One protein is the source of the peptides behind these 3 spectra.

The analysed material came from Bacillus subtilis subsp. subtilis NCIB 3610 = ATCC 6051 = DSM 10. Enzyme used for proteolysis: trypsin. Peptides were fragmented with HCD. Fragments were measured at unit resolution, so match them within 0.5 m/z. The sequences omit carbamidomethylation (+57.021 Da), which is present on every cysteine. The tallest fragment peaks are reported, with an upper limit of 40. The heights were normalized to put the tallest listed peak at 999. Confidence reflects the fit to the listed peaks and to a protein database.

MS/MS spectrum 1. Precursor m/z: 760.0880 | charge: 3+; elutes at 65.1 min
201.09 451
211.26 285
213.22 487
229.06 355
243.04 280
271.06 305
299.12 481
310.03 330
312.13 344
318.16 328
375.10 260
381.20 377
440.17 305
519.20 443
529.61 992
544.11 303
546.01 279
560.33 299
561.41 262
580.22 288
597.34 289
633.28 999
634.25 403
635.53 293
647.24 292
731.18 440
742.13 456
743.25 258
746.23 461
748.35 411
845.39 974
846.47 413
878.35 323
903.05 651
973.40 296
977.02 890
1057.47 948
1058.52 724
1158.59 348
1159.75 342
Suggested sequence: QAVVYLGM(ox)IETPDVLPLLYK 99%
Fragment annotation:
y2 310.03
y5 633.28
y6 746.23
y7 845.39
y9 1057.47
y10 1158.59
y10++ 580.22
b3 299.12
b7 731.18
b8 878.35
b5-NH3 544.11
b9-H2O 973.40
a3 271.06
y11-H2O++ or y11-NH3++ 635.53
y5 isotope 634.25
y7 isotope 846.47
y9 isotope 1058.52

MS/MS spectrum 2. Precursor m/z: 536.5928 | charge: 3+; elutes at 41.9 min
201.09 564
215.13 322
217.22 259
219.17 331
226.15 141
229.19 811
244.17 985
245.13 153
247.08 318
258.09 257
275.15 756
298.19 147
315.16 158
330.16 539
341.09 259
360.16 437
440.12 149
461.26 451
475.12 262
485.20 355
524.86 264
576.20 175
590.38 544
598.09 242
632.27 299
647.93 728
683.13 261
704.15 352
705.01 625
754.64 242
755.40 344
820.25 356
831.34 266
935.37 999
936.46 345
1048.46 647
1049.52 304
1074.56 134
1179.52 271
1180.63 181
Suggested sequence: VTLDMLDDEDWKK 99%
Fragment annotation:
y2 275.15
y3 461.26
y4 576.20
y6 820.25
y7 935.37
y8 1048.46
y8++ 524.86
y9 1179.52
y9++ 590.38
y10++ 647.93
y11++ 704.15
y12++ 754.64
b2 201.09
y2-NH3 258.09
y7 isotope 936.46
y8 isotope 1049.52
y9 isotope 1180.63

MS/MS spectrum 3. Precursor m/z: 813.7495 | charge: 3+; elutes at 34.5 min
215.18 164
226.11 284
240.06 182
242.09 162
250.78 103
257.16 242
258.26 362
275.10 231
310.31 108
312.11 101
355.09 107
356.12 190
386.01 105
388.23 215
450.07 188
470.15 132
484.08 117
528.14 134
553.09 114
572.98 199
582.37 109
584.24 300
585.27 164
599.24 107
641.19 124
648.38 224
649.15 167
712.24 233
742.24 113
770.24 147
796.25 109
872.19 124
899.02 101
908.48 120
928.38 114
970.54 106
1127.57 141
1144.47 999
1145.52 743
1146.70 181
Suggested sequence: RYAHLEQMDPKEEDIPVLQK 99%
Fragment annotation:
y2 275.10
y3 388.23
y5 584.24
y11++ 648.38
b4 528.14
b5 641.19
b6 770.24
b7++ 450.07
b9 1144.47
b14++ 872.19
b15++ 928.38
y4-NH3 470.15
a6 742.24
b9 isotope 1145.52

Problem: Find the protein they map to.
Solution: Uncharacterized protein YpgR (ypgR, P54169).

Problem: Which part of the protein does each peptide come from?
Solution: VTLDMLDDEDWKK (210-222), RYAHLEQMDPKEEDIPVLQK (223-242), QAVVYLGMIETPDVLPLLYK (254-273).

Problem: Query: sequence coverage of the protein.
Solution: 53 of 377 residues; coverage 14%.